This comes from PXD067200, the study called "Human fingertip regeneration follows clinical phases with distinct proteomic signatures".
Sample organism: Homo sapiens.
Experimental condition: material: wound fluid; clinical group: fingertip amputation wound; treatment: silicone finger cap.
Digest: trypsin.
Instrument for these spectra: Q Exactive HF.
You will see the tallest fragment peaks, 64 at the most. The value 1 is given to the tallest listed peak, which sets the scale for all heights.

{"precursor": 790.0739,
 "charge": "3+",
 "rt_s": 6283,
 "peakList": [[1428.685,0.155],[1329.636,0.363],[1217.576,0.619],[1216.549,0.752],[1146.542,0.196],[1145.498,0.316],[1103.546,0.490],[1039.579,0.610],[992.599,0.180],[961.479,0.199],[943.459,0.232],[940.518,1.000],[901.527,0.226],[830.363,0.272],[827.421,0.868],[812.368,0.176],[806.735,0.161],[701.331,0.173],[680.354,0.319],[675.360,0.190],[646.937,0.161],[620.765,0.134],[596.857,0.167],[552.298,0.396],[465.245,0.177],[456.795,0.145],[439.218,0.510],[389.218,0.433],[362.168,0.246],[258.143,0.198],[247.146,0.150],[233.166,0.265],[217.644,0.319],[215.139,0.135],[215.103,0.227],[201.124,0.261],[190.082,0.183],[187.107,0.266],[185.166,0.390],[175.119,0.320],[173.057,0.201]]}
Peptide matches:
1. VN(+0.98)HLYSDLSDALVIFQLYEK - probable
Elemental formula: C110H166N24O34
Theoretical neutral mass: 2367.1998 Da
Backbone bonds with an ion: 12 of 19
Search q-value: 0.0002
Protein: Plastin-2 (LCP1, P13796)
Location: 413-432
Organism: Homo sapiens
Peak labels: 439.218 -> y3; 552.298 -> y4; 680.354 -> y5; 827.421 -> y6; 940.518 -> y7; 1039.579 -> y8; 215.103 -> b2; 465.245 -> b4; 830.363 -> b7; 943.459 -> b8; 1145.498 -> b10; 1216.549 -> b11; 1329.636 -> b12; 1428.685 -> b13; 258.143 -> y2-H2O; 812.368 -> b7-H2O; 187.107 -> a2; 201.124 -> int(LS); 389.218 -> int(IFQ)